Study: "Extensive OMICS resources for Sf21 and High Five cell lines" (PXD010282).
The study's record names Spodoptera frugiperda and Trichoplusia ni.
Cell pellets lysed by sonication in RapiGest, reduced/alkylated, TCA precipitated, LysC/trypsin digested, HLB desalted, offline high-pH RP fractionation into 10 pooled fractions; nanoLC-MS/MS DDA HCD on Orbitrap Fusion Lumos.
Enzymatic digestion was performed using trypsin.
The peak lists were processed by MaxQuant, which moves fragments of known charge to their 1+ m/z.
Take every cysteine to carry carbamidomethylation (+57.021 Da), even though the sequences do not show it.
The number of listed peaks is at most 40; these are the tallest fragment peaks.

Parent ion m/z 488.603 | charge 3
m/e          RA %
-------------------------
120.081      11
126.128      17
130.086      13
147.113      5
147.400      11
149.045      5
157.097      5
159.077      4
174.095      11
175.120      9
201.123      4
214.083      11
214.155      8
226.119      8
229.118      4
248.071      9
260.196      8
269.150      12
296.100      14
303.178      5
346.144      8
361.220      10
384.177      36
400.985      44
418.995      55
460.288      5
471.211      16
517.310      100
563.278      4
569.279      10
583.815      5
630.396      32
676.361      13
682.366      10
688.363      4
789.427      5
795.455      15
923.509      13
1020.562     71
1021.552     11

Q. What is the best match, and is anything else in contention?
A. TTQIPQLIHEQR
Chance of being right: 0.99

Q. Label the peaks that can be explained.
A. y1 at 175.120 | y2 at 303.178 | y4 at 569.279 | y5 at 682.366 | y6 at 795.455 | y7 at 923.509 | y8 at 1020.562

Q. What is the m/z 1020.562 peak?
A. m/z 1020.562 is identified as y8, representing the last 8 residues (PQLIHEQR), charge 1+.

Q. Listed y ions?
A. y1, y2, y4, y5, y6, y7 and y8.

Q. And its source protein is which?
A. RNA helicase (SFRICE_018321, A0A2H1X0X4, Spodoptera frugiperda), residues 130 to 141 (shared; other genes: 2).

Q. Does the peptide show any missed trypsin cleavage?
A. None were missed.